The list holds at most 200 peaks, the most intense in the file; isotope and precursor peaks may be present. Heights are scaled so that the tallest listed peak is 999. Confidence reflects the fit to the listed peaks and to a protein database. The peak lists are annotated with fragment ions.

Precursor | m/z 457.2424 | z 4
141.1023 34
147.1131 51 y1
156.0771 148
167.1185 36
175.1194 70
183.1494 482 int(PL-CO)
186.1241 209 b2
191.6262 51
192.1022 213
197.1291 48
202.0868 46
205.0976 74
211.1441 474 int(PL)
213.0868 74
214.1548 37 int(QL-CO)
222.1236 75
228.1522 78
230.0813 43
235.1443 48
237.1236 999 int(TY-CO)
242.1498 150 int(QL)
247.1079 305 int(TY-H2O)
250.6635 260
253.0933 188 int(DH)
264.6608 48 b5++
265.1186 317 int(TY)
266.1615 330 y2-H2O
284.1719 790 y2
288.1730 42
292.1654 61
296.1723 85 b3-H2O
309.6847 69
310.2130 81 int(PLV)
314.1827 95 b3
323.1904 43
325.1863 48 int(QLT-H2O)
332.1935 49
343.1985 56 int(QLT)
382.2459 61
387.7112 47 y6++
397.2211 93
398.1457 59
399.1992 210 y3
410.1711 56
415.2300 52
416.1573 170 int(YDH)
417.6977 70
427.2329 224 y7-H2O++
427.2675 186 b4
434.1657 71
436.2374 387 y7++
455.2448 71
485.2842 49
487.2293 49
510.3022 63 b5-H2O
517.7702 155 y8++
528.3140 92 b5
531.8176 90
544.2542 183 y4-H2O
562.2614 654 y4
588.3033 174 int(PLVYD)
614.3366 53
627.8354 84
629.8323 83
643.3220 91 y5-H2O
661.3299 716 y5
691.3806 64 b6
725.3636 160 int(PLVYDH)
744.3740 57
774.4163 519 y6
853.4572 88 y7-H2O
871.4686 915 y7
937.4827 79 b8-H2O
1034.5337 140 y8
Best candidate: GKQLTYTYPLVYDHK
Est. probability: 0.99
Calculated mass: 1824.9410 Da; Explained intensity: 80%

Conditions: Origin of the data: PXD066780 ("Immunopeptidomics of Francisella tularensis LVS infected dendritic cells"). Enzyme: none (no digestion step). Instrument = Q Exactive.